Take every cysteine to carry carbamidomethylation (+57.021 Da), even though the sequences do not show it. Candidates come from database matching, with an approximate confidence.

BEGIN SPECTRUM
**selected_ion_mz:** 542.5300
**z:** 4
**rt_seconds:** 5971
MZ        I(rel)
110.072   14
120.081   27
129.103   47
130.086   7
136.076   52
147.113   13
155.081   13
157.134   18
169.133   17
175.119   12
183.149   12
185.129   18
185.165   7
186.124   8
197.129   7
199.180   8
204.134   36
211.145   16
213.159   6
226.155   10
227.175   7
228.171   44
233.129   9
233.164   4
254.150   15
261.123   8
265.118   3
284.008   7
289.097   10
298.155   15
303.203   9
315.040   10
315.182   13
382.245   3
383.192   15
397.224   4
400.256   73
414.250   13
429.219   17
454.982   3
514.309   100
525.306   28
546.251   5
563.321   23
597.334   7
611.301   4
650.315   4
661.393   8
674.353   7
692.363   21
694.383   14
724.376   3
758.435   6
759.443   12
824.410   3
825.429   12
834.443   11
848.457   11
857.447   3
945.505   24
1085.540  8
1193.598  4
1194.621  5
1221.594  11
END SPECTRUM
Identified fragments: immonium H at 110.072, y1-H2O+ at 129.103, y1-NH3+ at 130.086, immonium Y at 136.076, y1+ at 147.113, PG internal at 155.081, a2+ at 157.134, VP-CO internal at 169.133, b2+ at 185.129, y2-H2O+ at 186.124, VP internal at 197.129, y2+ at 204.134, a3+ at 228.171, YP-CO internal at 233.129, VPG internal at 254.150, YP internal at 261.123, CQ internal at 289.097, y3+ at 303.203, y4-H2O+ at 382.245, PGVE internal at 383.192, y4+ at 400.256, y5+ at 563.321, b11++ at 611.301, y6-H2O+ at 674.353, y6+ at 692.363, b8+ at 834.443, y8+ at 848.457, y9+ at 945.505, a11+ at 1193.598, b11+ at 1221.594
Rank 1: IAAGRPMHCQVPGVEYPVGK picked at isotope +1 [0.90]
Modifications: only the fixed ones; Calculated monoisotopic mass: 2165.0874 Da; Cleavages seen: 10 of 19; Source protein: Teneurin-3 (TENM3, Q9P273); Location: 1376-1395; Species: Homo sapiens; Precursor neutral mass: 2166.091 Da (M+1 peak); Order not shown by the fragments: I1-A2, A3-H8, C9-V11, G13-V14

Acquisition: Organism(s): Homo sapiens. Experimental condition: strain: HEK293T; material: cells; method: Q Exactive, data-dependent MS/MS. The proteins were cleaved with trypsin. Precursor fragmentation: HCD.